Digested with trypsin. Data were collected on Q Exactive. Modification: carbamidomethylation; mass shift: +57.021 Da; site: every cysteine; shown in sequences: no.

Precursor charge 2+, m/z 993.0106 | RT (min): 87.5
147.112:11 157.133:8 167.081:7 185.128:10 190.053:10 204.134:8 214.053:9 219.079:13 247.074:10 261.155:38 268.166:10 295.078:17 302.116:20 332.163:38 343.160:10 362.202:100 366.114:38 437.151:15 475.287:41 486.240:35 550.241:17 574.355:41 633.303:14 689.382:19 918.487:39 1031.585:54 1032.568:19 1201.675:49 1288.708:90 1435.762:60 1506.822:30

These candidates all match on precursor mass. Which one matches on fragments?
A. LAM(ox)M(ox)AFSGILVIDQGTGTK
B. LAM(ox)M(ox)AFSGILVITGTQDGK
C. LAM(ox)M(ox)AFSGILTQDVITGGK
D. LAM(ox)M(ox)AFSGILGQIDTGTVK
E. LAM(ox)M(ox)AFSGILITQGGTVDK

C; LAM(ox)M(ox)AFSGILTQDVITGGK. The b and y ions that match come to 10 for A, 11 for B, 14 for C, 10 for D and 10 for E.

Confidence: secure
Labelled peaks: 147.112 (y1), 157.133 (a2), 185.128 (b2), 204.134 (y2), 219.079 (internal AM(ox)), 261.155 (y3), 268.166 (b3-CH4SO), 295.078 (internal M(ox)M(ox)), 332.163 (b3), 343.160 (internal QDV), 362.202 (y4), 366.114 (internal AM(ox)M(ox)), 437.151 (internal AM(ox)M(ox)A), 475.287 (y5), 486.240 (b5-CH4SO), 550.241 (b5), 574.355 (y6), 633.303 (b6-CH4SO), 689.382 (y7), 918.487 (y9), 1201.675 (y12), 1288.708 (y13), 1506.822 (y15)